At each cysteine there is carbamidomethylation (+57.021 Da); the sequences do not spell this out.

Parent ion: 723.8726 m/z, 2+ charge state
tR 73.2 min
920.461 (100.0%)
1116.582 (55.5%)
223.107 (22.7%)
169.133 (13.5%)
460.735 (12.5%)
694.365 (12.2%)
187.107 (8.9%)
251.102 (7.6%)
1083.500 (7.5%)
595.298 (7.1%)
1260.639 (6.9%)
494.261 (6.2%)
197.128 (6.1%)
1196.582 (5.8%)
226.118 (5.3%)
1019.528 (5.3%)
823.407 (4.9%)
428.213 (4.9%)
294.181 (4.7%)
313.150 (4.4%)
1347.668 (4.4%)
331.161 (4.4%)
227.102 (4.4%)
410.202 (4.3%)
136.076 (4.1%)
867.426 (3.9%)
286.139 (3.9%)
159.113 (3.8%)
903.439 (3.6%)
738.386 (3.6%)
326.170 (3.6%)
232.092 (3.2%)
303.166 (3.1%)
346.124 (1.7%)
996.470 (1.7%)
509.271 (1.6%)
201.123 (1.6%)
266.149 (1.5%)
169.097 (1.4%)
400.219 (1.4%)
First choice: VSGSPVPEVSWFR
ID confidence: 99%
Mass error: +0.2 ppm; Intensity explained: 80%; Bonds covered: 8 of 12; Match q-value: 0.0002; Taxon: Mus musculus; Observed mass: 1445.731 Da; Cleavage: one end was not made by the enzyme; Residues the ladder does not order: G3-S4, S10-R13
What each peak is:
920.461 (100.0%) [y_7]
1116.582 (55.5%) [y_9]
223.107 (22.7%) [n/a]
169.133 (13.5%) [int. PV-CO]
460.735 (12.5%) [y_7++]
694.365 (12.2%) [y_5]
187.107 (8.9%) [b_2]
251.102 (7.6%) [n/a]
1083.500 (7.5%) [n/a]
595.298 (7.1%) [y_4]
1260.639 (6.9%) [y_11]
494.261 (6.2%) [n/a]
197.128 (6.1%) [int. PV]
1196.582 (5.8%) [n/a]
226.118 (5.3%) [b_3-H2O]
1019.528 (5.3%) [y_8]
823.407 (4.9%) [y_6]
428.213 (4.9%) [b_5]
294.181 (4.7%) [int. PVP]
313.150 (4.4%) [b_4-H2O]
1347.668 (4.4%) [y_12]
331.161 (4.4%) [b_4]
227.102 (4.4%) [int. PE]
410.202 (4.3%) [b_5-H2O]
136.076 (4.1%) [n/a]
867.426 (3.9%) [n/a]
286.139 (3.9%) [n/a]
159.113 (3.8%) [a_2]
903.439 (3.6%) [y_7-NH3]
738.386 (3.6%) [n/a]
326.170 (3.6%) [int. VPE]
232.092 (3.2%) [int. SGS]
303.166 (3.1%) [a_4]
346.124 (1.7%) [n/a]
996.470 (1.7%) [n/a]
509.271 (1.6%) [b_6-H2O]
201.123 (1.6%) [n/a]
266.149 (1.5%) [n/a]
169.097 (1.4%) [b_2-H2O]
400.219 (1.4%) [a_5]

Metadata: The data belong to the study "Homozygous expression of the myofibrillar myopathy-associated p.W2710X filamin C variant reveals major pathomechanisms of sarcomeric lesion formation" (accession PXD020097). The sample was obtained from Mus musculus. The sample: material: soleus muscle fiber sarcoplasm, laser-microdissected; extract: tryptic digest. The digest was prepared with trypsin. MS used: Q Exactive.